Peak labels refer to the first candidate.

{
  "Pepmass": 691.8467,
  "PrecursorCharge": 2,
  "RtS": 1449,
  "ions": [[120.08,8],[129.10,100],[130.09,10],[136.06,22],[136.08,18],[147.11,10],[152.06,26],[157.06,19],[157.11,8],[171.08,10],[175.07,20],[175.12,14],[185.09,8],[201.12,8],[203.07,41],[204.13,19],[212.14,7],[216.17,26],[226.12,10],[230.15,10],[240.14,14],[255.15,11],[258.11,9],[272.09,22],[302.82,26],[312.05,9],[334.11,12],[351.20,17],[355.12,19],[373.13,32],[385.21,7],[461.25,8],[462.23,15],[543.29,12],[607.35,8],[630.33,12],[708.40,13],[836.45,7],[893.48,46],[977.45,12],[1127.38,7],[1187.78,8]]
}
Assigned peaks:
129.10: y1-H2O
893.48: y8
203.07: b2
373.13: b4-H2O
272.09: b3-H2O
175.07: a2
204.13: y2
351.20: y3
462.23: y4-NH3
708.40: y6
147.11: y1
130.09: y1-NH3
461.25: y4-H2O
607.35: y5
120.08: imm F
836.45: y7
Ranking:
1. SDSTVGQTKQFGK 99%
Elemental formula: C58H95N17O22 | Theoretical neutral mass: 1381.6838 Da | Intensity explained: 52% | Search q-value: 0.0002 | Neutral mass: 1381.679 Da

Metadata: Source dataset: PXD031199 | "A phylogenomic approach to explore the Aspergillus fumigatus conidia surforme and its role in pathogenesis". Experimental condition: material: conidial surface peptides (trypsin shaving); medium: potato dextrose agar. Protease used: trypsin. Which instrument? Q Exactive HF.